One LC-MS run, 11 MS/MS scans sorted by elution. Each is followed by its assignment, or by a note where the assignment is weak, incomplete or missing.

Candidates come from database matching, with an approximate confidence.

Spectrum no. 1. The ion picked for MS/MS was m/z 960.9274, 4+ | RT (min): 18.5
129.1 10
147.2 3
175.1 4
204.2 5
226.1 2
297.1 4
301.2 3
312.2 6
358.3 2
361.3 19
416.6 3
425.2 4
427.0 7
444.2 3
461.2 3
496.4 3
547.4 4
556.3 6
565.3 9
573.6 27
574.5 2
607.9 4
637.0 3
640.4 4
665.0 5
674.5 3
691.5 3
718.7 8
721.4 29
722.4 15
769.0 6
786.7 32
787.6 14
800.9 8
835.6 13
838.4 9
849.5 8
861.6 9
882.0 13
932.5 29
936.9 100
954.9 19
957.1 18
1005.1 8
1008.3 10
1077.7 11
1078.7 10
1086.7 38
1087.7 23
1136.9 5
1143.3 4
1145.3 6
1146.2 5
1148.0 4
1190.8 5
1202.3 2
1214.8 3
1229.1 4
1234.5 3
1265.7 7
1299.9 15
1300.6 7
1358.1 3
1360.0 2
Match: SSEPVREDSSGMHHENQTYPPYS(ph)PQAQPQAIHR
Estimated confidence: 95%
Chemical formula: C159H239N50O58PS | Calculated monoisotopic mass: 3839.6748 Da | From protein: Tight junction protein 1 (Tjp1, P39447) | Position in protein: 877-909
Peak assignments:
- y2, 312.2
- y4, 496.4
- y6, 721.4
- y6++, 361.3
- y7, 849.5
- y10++, 573.6
- y14++, 835.6
- b18++, 1005.1
- b19++, 1086.7
- y11-H3PO4, 1214.8
- y11-H3PO4++, 607.9
- b19-H2O++, 1077.7
- b23-H3PO4++, 1299.9
- b27-H3PO4+++, 1008.3
- a2, 147.2
- a12, 1234.5
- y14-H3PO4++ or y13++, 786.7
- y6 isotope, 722.4

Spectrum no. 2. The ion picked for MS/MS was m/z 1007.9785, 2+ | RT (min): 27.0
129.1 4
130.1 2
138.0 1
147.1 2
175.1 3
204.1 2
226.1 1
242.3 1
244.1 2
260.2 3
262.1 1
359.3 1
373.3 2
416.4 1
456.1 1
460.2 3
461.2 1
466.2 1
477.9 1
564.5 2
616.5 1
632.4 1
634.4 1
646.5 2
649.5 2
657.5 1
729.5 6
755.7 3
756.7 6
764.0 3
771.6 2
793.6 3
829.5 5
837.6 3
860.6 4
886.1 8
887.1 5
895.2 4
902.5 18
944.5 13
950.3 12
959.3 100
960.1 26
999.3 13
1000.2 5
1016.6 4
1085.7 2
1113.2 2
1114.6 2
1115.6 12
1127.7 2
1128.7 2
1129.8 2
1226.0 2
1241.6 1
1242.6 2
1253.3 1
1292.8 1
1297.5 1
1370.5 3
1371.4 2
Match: DKFS(ph)PTQDRPESSTVLK
Estimated confidence: 85%
Alternatives: DKFSPT(ph)QDRPESSTVLK, 10%
Chemical formula: C83H136N23O33P | Calculated monoisotopic mass: 2013.9409 Da | From protein: Serine/arginine repetitive matrix protein 2 (Srrm2, Q8BTI8) | Position in protein: 1148-1164
Peak assignments (best match):
- y2, 260.2
- y8, 860.6
- y9, 1016.6
- y16++, 950.3
- y1-H2O, 129.1
- y14-H3PO4++, 764.0
- y15-H3PO4++, 837.6
- b3-H2O, 373.3
- b12-H3PO4, 1370.5
- b15-H3PO4++, 829.5
- b16-H3PO4++, 886.1
- precursor-H3PO4++, 959.3
- b12-H3PO4 isotope, 1371.4

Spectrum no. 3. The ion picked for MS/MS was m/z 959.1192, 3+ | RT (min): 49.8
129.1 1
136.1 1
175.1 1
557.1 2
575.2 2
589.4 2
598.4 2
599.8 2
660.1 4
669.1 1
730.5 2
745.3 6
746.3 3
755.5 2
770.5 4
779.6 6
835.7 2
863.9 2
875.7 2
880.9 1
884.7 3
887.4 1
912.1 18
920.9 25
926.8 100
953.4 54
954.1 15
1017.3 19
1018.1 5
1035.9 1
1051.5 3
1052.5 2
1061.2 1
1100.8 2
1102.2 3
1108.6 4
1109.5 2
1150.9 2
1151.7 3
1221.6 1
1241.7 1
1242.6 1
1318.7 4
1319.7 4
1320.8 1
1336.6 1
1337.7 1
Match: ESSRDTS(ph)PVRSFQPLGPGYGISQSSR
Estimated confidence: 75%
Alternatives: ESSRDTSPVRS(ph)FQPLGPGYGISQSSR, 5%; something else, 20%
From protein: CLIP-associating protein 2 (Clasp2, Q8BRT1) | Position in protein: 541-566
Peak assignments (best match):
- y11, 1108.6
- y13, 1318.7
- y19++, 1017.3
- b5, 575.2
- b10++, 598.4
- b13++, 779.6
- b15++, 884.7
- y21-H3PO4++, 1102.2
- b7-H3PO4, 745.3
- b13-H3PO4++, 730.5
- b13-H2O++, 770.5
- precursor-H3PO4+++, 926.8
- precursor-H2O+++, 953.4
- imm Y, 136.1
- b7-H3PO4 isotope, 746.3
- y11 isotope, 1109.5
- y13 isotope, 1319.7

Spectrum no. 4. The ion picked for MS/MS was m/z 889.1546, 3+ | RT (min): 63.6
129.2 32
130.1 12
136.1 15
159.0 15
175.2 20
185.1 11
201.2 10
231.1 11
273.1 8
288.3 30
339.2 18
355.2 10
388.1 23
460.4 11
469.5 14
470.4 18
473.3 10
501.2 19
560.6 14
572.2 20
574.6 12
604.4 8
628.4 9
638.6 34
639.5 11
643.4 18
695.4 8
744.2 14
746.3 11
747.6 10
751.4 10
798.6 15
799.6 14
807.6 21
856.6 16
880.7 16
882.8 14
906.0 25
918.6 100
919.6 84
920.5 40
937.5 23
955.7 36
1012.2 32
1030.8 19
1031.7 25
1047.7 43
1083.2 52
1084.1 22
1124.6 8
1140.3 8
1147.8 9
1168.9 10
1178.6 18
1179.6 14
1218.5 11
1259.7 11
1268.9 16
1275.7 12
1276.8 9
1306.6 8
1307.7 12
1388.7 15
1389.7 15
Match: KTVFQPVHPIQPIQMPAFTTVQR picked at isotope +2
Estimated confidence: 55%
Alternatives: KTVFQPVHPIQ(deam)PIQMPAFTTVQR picked at isotope +1, 20%; KTVFQPVHPIQPIQ(deam)MPAFTTVQR picked at isotope +1, 20%
From protein: CCR4-NOT transcription complex subunit 10 (Cnot10, Q8BH15) | Position in protein: 721-743
Peak assignments (best match):
- y1, 175.2
- y6, 751.4
- y10, 1178.6
- y12, 1388.7
- y12++, 695.4
- b8, 937.5
- b8++, 469.5
- b10, 1147.8
- b10++, 574.6
- b11, 1275.7
- b14++, 807.6
- b14-H2O++, 798.6
- y8++ or b8-H2O++, 460.4
- y5 or b5, 604.4
- b11++ or b17+++, 638.6
- y18++ or b18++, 1030.8
- precursor-H2O+++, 882.8
- y10 isotope, 1179.6
- b11 isotope, 1276.8
- y12 isotope, 1389.7

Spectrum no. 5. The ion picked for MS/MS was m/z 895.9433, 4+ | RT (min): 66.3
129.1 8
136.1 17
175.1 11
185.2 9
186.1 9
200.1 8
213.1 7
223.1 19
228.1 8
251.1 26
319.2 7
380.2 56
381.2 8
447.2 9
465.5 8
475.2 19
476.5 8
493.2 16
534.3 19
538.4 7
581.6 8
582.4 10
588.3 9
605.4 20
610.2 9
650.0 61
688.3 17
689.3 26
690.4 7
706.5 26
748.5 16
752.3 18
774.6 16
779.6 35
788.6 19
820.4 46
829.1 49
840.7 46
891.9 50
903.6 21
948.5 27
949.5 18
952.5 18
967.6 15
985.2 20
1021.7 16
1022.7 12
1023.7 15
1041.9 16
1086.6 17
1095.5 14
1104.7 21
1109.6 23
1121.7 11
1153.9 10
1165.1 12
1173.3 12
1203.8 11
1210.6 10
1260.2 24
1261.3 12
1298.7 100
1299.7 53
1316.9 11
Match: TPGDSVSQLARPSHLPLPMGPCYNLQSQASQSGR picked at isotope +1
Estimated confidence: 90%
Chemical formula: C151H243N47O50S2 | Calculated monoisotopic mass: 3578.7358 Da | From protein: APC membrane recruitment protein 1 (Amer1, Q7TS75) | Position in protein: 1012-1045
Peak assignments:
- y1, 175.1
- y3, 319.2
- y4, 447.2
- y5, 534.3
- y6, 605.4
- y8, 820.4
- y9, 948.5
- y29+++, 1041.9
- b20++, 1021.7
- b22++, 1121.7
- b24++, 1260.2
- b24+++, 840.7
- b25++, 1316.9
- y17-H2O++, 903.6
- b11-NH3, 1095.5
- a3, 228.1
- y6-NH3 or y11++, 588.3
- imm Y, 136.1
- y9 isotope, 949.5

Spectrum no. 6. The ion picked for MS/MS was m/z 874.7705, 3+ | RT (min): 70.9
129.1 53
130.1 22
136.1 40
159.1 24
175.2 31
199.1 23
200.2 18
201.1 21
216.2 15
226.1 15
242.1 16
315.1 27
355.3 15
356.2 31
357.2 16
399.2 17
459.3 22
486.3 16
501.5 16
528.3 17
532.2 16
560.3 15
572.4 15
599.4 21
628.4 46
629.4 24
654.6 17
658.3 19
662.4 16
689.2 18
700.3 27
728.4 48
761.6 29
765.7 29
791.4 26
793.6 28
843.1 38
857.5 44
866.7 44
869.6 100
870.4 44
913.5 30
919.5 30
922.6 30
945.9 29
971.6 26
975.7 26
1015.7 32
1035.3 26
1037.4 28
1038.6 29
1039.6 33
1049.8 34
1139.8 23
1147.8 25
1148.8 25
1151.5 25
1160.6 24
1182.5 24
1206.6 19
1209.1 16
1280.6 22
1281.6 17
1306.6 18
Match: WAQENQIQDAELVRM(ox)MFNLLR picked at isotope +1
Estimated confidence: 25%
Alternatives: WAQENQIQDAELVRMM(ox)FNLLR picked at isotope +1, 10%; something else, 65%
Peak assignments (best match):
- y1, 175.2
- y5, 662.4
- y6, 793.6
- y19++, 1182.5
- y7-H2O, 922.6
- b16-H2O++, 971.6
- imm W, 159.1

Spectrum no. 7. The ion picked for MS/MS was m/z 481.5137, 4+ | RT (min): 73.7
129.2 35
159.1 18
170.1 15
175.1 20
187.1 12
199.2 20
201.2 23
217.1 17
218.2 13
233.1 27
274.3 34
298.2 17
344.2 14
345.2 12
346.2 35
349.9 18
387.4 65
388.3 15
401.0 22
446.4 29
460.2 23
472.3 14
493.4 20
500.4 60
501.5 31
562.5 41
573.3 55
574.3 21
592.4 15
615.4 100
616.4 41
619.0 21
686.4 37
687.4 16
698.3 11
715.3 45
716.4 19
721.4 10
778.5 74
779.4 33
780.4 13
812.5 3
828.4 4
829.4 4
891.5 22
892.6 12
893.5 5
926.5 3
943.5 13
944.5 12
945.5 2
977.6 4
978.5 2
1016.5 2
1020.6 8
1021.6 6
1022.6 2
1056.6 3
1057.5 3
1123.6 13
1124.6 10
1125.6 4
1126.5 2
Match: TKDDIIICEIGEVFKAK picked at isotope +1
Estimated confidence: 99%
Chemical formula: C86H144N20O27S | Calculated monoisotopic mass: 1921.0231 Da | From protein: Sorting and assembly machinery component 50 homolog (Samm50, Q8BGH2) | Position in protein: 58-74
Peak assignments:
- y2, 218.2
- y3, 346.2
- y4, 493.4
- y5, 592.4
- y6, 721.4
- y7, 778.5
- y8, 891.5
- y8++, 446.4
- y8+++, 298.2
- y9, 1020.6
- y10, 1123.6
- y10++, 562.5
- y11++, 619.0
- b4, 460.2
- b5, 573.3
- b6, 686.4
- b13++, 715.3
- y1-H2O, 129.2
- y2-NH3, 201.2
- b5 isotope, 574.3
- b6 isotope, 687.4
- y7 isotope, 779.4
- y8 isotope, 892.6
- y9 isotope, 1021.6
- y10 isotope, 1124.6

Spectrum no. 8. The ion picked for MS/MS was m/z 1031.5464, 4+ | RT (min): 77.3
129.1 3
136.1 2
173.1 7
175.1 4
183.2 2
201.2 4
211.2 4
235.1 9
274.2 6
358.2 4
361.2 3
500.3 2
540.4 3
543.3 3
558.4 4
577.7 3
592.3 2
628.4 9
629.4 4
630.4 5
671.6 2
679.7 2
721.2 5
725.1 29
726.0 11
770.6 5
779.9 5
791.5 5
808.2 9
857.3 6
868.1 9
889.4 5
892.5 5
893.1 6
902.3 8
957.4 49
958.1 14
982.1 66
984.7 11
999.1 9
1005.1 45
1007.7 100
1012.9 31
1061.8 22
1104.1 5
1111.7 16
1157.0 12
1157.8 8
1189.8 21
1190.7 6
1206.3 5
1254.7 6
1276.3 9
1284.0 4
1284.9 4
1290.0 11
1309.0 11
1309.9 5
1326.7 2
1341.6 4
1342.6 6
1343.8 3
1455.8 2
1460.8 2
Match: TVPLFPHPSVPSLSPTESKPALQPS(ph)PPTSPVRTPLEVR
Estimated confidence: 85%
Alternatives: TVPLFPHPSVPSLSPTESKPALQPSPPTS(ph)PVRTPLEVR, 5%
Chemical formula: C184H297N48O57P | Calculated monoisotopic mass: 4122.1555 Da | From protein: Pleckstrin homology domain-containing family A member 7 (Plekha7, Q3UIL6) | Position in protein: 840-877
Peak assignments (best match):
- y1, 175.1
- y2, 274.2
- y13++, 725.1
- y19++, 1061.8
- y21+++, 779.9
- y31+++, 1111.7
- y35+++, 1276.3
- y37+++, 1341.6
- b2, 201.2
- b5, 558.4
- b8, 889.4
- b12++, 630.4
- b23++, 1206.3
- b27+++, 957.4
- b2-H2O, 183.2
- b5-H2O, 540.4
- a2, 173.1
- y15-H3PO4++ or y14++, 808.2
- y19-H3PO4++ or y18++, 1012.9
- y32+++ or y33-H3PO4+++, 1157.0

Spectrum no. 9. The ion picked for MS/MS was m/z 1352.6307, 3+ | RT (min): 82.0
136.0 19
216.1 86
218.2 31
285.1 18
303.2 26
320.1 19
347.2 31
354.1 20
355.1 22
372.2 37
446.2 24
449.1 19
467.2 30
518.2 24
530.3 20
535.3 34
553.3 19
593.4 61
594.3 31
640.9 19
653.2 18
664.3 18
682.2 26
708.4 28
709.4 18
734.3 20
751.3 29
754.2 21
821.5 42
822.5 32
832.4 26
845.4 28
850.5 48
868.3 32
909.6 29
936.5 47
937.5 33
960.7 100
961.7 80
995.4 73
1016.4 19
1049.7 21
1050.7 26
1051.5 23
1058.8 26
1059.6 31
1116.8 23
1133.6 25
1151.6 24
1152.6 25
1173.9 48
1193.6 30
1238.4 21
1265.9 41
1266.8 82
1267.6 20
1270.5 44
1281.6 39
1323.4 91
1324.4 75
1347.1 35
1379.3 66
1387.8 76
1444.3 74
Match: SQSSYESVTSIIQNGQNDQGDRQPEEQ(deam)LDLDFVEAK
Estimated confidence: 35%
Alternatives: SQSSYESVTSIIQNGQNDQGDRQ(deam)PEEQLDLDFVEAK, 35%; SQSSYESVTSIIQN(deam)GQNDQGDRQPEEQLDLDFVEAK, 10%; something else, 20%
Peak assignments (best match):
- y2, 218.2
- y3, 347.2
- y4, 446.2
- y5, 593.4
- y6, 708.4
- y7, 821.5
- y8, 936.5
- y9, 1049.7
- y15++, 909.6
- y18++, 1059.6
- y20++, 1173.9
- y21++, 1238.4
- y22++, 1266.8
- y23++, 1323.4
- y24++, 1387.8
- y25++, 1444.3
- b2, 216.1
- b3, 303.2
- b5, 553.3
- b6, 682.2
- b8, 868.3
- y18-H2O++, 1050.7
- b3-H2O, 285.1
- b4-H2O, 372.2
- b5-H2O, 535.3
- b6-H2O, 664.3
- b7-H2O, 751.3
- b11-H2O, 1151.6
- b11-NH3, 1152.6
- imm Y, 136.0
- y5 isotope, 594.3
- y8 isotope, 937.5

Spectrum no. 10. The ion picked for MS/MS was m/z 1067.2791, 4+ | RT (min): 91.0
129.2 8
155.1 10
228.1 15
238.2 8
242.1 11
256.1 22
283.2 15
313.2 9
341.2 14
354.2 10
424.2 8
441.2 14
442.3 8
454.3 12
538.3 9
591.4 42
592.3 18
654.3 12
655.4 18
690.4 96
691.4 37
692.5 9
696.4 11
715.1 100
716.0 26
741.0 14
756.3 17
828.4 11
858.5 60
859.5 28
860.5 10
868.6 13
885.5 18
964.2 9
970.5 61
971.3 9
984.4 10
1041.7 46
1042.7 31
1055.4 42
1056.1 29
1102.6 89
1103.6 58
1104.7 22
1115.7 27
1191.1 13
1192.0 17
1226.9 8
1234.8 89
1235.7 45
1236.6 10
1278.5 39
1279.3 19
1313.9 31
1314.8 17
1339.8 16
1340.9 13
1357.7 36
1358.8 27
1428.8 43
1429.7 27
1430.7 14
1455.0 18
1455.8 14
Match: unassigned

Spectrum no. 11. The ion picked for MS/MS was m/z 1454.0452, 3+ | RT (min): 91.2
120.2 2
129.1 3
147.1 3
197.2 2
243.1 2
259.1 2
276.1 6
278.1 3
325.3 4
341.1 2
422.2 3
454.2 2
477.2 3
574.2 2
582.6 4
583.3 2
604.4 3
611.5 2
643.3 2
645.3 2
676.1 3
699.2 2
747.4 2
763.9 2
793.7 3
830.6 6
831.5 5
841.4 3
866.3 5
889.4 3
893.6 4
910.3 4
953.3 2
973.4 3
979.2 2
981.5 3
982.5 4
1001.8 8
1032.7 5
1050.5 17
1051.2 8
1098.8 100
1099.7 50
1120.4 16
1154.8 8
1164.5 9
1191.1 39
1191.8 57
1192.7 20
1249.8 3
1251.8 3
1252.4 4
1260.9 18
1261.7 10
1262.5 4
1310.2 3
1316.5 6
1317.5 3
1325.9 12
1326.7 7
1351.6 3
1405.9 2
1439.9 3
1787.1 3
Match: FQNSSVEDDDDVVFIEPVQ(deam)PPPSSAPLVADQRPITFTSSK
Estimated confidence: 30%
Alternatives: FQNSSVEDDDDVVFIEPVQPPPSSAPLVADQ(deam)RPITFTSSK, 25%; FQNSSVEDDDDVVFIEPVQPPPSSAPLVADQRPITFTSSK picked at isotope +1, 10%; something else, 35%
Peak assignments (best match):
- y1, 147.1
- y4, 422.2
- y10, 1164.5
- y15++, 830.6
- y19++, 1001.8
- y20++, 1050.5
- y21++, 1098.8
- y25++, 1325.9
- b2, 276.1
- b4, 477.2
- b11, 1252.4
- b12, 1351.6
- y1-H2O, 129.1
- b2-NH3, 259.1
- b6-H2O, 645.3
- b8-H2O, 889.4
- b10-NH3, 1120.4
- y24++ or y35-NH3+++, 1260.9

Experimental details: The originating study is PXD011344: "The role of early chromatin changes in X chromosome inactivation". Organism(s): Mus musculus. Conditions of this sample: strain: TX1072 female embryonic stem cell line or derived clone; material: embryonic stem cell nuclear extract; extract: anti-FLAG immunoprecipitation, on-bead digest. The proteins had been digested by trypsin. These are HCD spectra acquired on Orbitrap Fusion. Fragments were measured at unit resolution, so match them within 0.5 m/z.